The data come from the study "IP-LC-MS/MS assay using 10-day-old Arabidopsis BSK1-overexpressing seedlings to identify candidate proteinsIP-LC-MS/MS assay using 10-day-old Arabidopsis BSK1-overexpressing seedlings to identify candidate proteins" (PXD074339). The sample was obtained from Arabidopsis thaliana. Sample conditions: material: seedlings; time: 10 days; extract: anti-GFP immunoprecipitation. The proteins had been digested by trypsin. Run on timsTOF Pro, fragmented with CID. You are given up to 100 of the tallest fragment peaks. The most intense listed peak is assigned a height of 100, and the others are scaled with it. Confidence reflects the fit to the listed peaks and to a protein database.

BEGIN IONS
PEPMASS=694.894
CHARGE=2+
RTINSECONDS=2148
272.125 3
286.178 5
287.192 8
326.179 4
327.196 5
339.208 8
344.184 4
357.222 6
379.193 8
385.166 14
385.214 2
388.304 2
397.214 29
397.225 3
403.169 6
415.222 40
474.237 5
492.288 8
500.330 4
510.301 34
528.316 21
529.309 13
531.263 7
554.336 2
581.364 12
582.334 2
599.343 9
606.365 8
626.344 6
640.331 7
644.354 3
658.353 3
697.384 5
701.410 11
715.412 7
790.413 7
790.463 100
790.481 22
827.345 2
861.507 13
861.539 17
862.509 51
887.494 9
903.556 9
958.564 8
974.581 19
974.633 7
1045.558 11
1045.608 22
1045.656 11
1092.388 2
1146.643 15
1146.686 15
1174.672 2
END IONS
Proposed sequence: EITALAPSSMKIK 0.90
Formula: C61H109N15O19S | Intensity explained: 52% | Bonds covered: 6 of 12 | Stretches of unproven order: E1-I2, P7-S8, S9-K13
Assignments: {"PSS internal": 272.125, "ITA internal": 286.178, "b3-H2O": 326.179, "b3": 344.184, "b4-H2O": 397.214, "PSSM internal": 403.169, "b4": 415.222, "b5-H2O": 510.301, "b5": 528.316, "PSSMK internal": 531.263, "b6": 599.343, "y5": 606.365, "y7": 790.463, "y8": 861.507, "y9": 974.581, "y10": 1045.608, "y11": 1146.643}